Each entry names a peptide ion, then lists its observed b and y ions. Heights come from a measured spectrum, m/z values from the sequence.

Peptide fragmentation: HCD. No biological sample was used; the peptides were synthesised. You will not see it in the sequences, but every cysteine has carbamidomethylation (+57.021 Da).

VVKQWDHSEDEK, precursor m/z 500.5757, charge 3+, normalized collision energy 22
147.113   3 y1; 199.144   13 b2; 276.155   40 y2;
372.662   7 y6^2+; 447.235   2 b7^2+; 587.244   9 y9^2+;
607.257   6 y5; 612.786   100 b10^2+; 651.291   74 y10^2+;
677.307   8 b11^2+; 700.826   20 y11^2+; 756.404   5 b6

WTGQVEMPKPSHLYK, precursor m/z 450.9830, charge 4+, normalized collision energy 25
147.113   23 y1; 288.134   19 b2; 310.176   15 y2;
323.855   15 y8^3+; 345.156   6 b3; 367.536   19 y9^3+;
372.706   9 y6^2+; 410.550   3 y10^3+; 423.260   10 y3;
436.753   11 y7^2+; 443.573   11 y11^3+; 473.214   8 b4;
485.279   99 y8^2+; 505.266   5 y13^3+; 538.948   19 y14^3+;
550.800   68 y9^2+; 560.319   2 y4; 572.283   5 b5;
615.321   77 y10^2+; 647.351   5 y5; 664.855   100 y11^2+;
701.325   5 b6; 728.884   19 y12^2+; 744.404   69 y6;
757.395   25 y13^2+; 872.499   3 y7; 969.552   15 y8;
1100.592   3 y9

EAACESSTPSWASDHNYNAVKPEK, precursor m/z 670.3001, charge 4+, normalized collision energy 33
147.113   10 y1; 187.108   1 y3^2+; 201.087   22 b2;
272.124   7 b3; 276.155   5 y2; 300.689   1 y5^2+;
336.208   1 y6^2+; 373.208   100 y3; 393.229   1 y7^2+;
400.544   1 y10^3+; 432.155   6 b4; 467.897   1 y12^3+;
474.761   1 y8^2+; 491.576   2 y13^3+; 501.303   21 y4;
531.783   2 y9^2+; 553.602   2 y14^3+; 561.197   4 b5;
582.613   1 y15^3+; 614.964   33 y16^3+; 648.229   3 b6;
648.646   4 y17^3+; 657.826   3 y11^2+; 701.341   14 y12^2+;
735.261   1 b7; 736.860   23 y13^2+; 785.452   6 y7;
829.900   17 y14^2+; 836.309   1 b8; 873.416   19 y15^2+;
921.942   42 y16^2+; 948.515   4 y8; 972.466   5 y17^2+;
1015.982   3 y18^2+; 1020.394   1 b10; 1059.498   4 y19^2+;
1062.558   4 y9; 1124.019   1 y20^2+; 1199.617   3 y10;
1314.644   2 y11; 1401.676   2 y12; 1472.713   3 y13

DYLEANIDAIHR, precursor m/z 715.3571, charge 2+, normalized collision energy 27
175.119   17 y1; 279.098   100 b2; 312.178   27 y2;
362.709   1 y6^2+; 392.182   45 b3; 419.730   3 y7^2+;
425.262   11 y3; 455.249   10 y8^2+; 496.299   25 y4;
519.770   20 y9^2+; 521.224   24 b4; 576.312   51 y10^2+;
592.261   13 b5; 611.326   52 y5; 657.844   9 y11^2+;
724.410   28 y6; 819.388   10 b7; 838.453   63 y7;
909.490   88 y8; 934.415   1 b8; 1005.452   3 b9;
1038.533   75 y9; 1118.536   2 b10; 1151.617   19 y10;
1255.595   4 b11

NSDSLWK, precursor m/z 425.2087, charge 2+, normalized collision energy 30
147.113   56 y1; 202.082   18 b2; 317.109   2 b3;
333.192   100 y2; 404.141   5 b4; 446.276   23 y3;
533.308   70 y4; 648.335   58 y5; 735.367   56 y6

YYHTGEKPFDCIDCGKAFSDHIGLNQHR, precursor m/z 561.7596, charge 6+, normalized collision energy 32
156.593   9 y2^2+; 175.119   63 y1; 277.643   11 y4^2+;
312.178   34 y2; 325.514   16 y8^3+; 362.696   45 y6^2+;
419.238   39 y7^2+; 440.236   30 y3; 464.193   40 b3;
487.768   18 y8^2+; 488.730   9 b8^2+; 554.279   59 y4;
565.241   11 b4; 580.618   15 y15^3+; 588.797   17 y10^2+;
618.960   34 y16^3+; 619.777   11 b10^2+; 662.331   37 y11^2+;
667.363   27 y5; 697.850   30 y12^2+; 724.385   100 y6;
748.341   15 y19^3+; 837.469   23 y7

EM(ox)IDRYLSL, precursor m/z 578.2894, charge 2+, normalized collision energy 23
132.102   25 y1; 219.134   100 y2; 277.085   15 b2;
332.218   4 y3; 390.169   6 b3; 412.684   9 b6^2+;
440.250   2 y7^2+; 469.226   16 b7^2+; 512.742   24 b8^2+;
513.768   3 y8^2+; 651.382   5 y5; 766.409   20 y6;
824.361   12 b6; 879.493   41 y7; 937.445   52 b7;
1024.477   10 b8

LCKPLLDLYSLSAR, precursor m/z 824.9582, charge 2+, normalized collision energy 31
175.119   4 y1; 246.156   1 y2; 274.122   55 b2;
333.188   3 y3; 402.217   5 b3; 446.272   2 y4;
499.270   2 b4; 533.304   5 y5; 575.827   1 y10^2+;
612.354   2 b5; 624.353   7 y11^2+; 688.401   26 y12^2+;
696.367   8 y6; 702.384   1 b12^2+; 725.438   2 b6;
768.416   4 y13^2+; 809.452   16 y7; 840.465   1 b7;
924.479   18 y8; 953.549   1 b8; 1037.563   12 y9;
1116.612   1 b9; 1150.647   6 y10; 1203.644   1 b10;
1247.699   100 y11; 1316.728   1 b11; 1375.794   8 y12;
1403.760   1 b12

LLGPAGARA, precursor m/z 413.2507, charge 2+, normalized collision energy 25
223.130   1 y5^2+; 227.175   20 b2; 246.156   1 y2;
271.656   18 y6^2+; 284.197   5 b3; 300.167   23 y7^2+;
317.193   1 y3; 356.709   5 y8^2+; 368.727   1 b8^2+;
374.215   6 y4; 445.252   8 y5; 452.287   1 b5;
509.308   1 b6; 542.305   13 y6; 599.326   100 y7;
712.410   9 y8

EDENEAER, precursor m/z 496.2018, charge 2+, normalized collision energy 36
175.119   83 y1; 245.077   26 b2; 304.162   57 y2;
375.199   100 y3; 504.241   44 y4; 618.284   68 y5;
747.327   48 y6; 862.354   21 y7

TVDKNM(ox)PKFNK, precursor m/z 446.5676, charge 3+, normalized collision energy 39
147.113   100 y1; 261.156   60 y2; 408.224   53 y3;
511.776   56 y8^2+; 633.372   88 y5

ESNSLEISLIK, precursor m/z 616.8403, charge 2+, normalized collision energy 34
147.113   35 y1; 217.082   12 b2; 260.197   36 y2;
331.125   4 b3; 373.281   16 y3; 418.157   5 b4;
460.313   62 y4; 531.241   2 b5; 573.397   50 y5;
660.284   1 b6; 702.440   100 y6; 815.524   43 y7;
902.556   32 y8; 1016.599   16 y9; 1103.631   4 y10